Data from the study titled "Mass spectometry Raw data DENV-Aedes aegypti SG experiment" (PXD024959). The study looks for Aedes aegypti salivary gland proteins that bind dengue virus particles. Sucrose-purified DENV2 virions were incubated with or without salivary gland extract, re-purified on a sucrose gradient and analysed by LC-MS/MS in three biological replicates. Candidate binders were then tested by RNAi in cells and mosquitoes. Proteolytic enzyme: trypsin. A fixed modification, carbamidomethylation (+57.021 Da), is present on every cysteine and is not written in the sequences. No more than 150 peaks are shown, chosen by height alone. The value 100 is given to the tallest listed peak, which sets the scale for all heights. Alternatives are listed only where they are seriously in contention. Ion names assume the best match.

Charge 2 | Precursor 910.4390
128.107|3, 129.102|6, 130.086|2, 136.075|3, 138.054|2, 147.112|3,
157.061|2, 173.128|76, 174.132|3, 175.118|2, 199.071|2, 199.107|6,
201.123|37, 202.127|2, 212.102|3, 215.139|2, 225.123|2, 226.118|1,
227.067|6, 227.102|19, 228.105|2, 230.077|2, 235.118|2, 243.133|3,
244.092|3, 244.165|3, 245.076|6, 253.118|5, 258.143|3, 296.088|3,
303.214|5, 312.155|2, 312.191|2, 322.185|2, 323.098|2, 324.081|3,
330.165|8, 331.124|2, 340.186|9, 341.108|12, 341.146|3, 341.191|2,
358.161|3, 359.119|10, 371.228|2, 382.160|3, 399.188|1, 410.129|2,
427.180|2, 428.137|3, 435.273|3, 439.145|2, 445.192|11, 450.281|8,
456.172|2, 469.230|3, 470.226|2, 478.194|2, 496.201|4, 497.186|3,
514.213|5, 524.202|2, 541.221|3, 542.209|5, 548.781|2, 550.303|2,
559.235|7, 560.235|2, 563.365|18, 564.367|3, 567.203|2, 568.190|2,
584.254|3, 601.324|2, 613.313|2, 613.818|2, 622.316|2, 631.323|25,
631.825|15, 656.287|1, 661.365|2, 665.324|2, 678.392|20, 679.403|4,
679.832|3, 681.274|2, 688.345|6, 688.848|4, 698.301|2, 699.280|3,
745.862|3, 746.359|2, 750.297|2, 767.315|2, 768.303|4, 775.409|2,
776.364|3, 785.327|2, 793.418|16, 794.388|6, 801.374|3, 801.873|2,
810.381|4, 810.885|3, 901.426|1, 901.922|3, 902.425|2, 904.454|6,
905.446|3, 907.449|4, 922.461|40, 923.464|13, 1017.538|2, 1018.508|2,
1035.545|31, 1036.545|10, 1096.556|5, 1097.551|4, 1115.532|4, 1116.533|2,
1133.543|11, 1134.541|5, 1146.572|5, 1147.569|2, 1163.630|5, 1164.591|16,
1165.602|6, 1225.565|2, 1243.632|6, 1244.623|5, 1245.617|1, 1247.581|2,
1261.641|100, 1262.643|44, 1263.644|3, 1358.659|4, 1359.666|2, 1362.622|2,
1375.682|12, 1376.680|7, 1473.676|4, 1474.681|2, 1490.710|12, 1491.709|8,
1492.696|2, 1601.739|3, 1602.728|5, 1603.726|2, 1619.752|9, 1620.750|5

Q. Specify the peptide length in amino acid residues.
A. The peptide has 15 residues.

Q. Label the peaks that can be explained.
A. 1261.641 = y10 | 173.128 = a2 | 1262.643 = y10 13C | 922.461 = y7 | 201.123 = b2 | 1035.545 = y8 | 631.323 = y10++ | 678.392 = y5 | 227.102 = internal PE | 563.365 = y4 | 1164.591 = y9 | 793.418 = y6 | 631.825 = y10++ 13C | 923.464 = y7 13C | 341.108 = internal EDN-H2O | 1375.682 = y11 | 1490.710 = y12 | 445.192 = b4 | 1036.545 = y8 13C | 359.119 = internal EDN | 1619.752 = y13 | 340.186 = internal PEI | 1491.709 = y12 13C | 330.165 = b3 | 450.281 = y3 | 559.235 = b5 | 1376.680 = y11 13C | 129.102 = y1-H2O | 904.454 = y7-H2O | 688.345 = y11++ | 1165.602 = y9 13C | 199.107 = internal PE-CO | 1243.632 = y10-H2O | 245.076 = internal ED | 227.067 = internal ED-H2O | 1602.728 = y13-NH3 | 1146.572 = y9-H2O | 542.209 = b5-NH3 | 1620.750 = y13 13C | 303.214 = y2 | 810.381 = y13++ | 688.848 = y11++ 13C | 768.303 = b7-NH3 | 1473.676 = y12-NH3 | 1358.659 = y11-NH3 | 564.367 = y4 13C | 901.922 = prec-NH3++ | 147.112 = y1 | 699.280 = internal PEIEDD | 174.132 = a2 13C | 679.832 = y11-NH3++ | 584.254 = internal PEIED | 1601.739 = y13-H2O | 745.862 = y12++ | 810.885 = y13++ 13C | 469.230 = internal PEIE | 243.133 = internal IE | 212.102 = internal NP | 341.146 = internal NPE | 541.221 = b5-H2O | 801.374 = y13-H2O++ | 1263.644 = y10 13C2 | 358.161 = internal IED | 215.139 = internal IE-CO | 230.077 = internal DN | 1603.726 = y13-NH3 13C | 202.127 = b2 13C | 312.155 = b3-H2O | 1359.666 = y11-NH3 13C | 456.172 = internal EDNP | 228.105 = internal PE 13C | 427.180 = b4-H2O | 1147.569 = y9-H2O 13C | 1474.681 = y12-NH3 13C | 225.123 = internal IE-H2O | 801.873 = y13-H2O++ 13C | 622.316 = y10-H2O++ | 560.235 = b5 13C | 785.327 = b7 | 767.315 = b7-H2O | 341.191 = internal PEI 13C | 130.086 = y1-NH3 | 775.409 = y6-H2O | 661.365 = y5-NH3 | 902.425 = prec-NH3++ 13C | 746.359 = y12++ 13C | 1017.538 = y8-H2O | 656.287 = b6 | 901.426 = prec-H2O++

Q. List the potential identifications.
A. SIEDNPEIEDDIFRK
Conf.: 99%
Other candidates: nothing close

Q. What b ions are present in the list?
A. b2, b3, b4, b5, b6 and b7.

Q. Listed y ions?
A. y1, y2, y3, y4, y5, y6, y7, y8, y9, y10, y11, y12 and y13.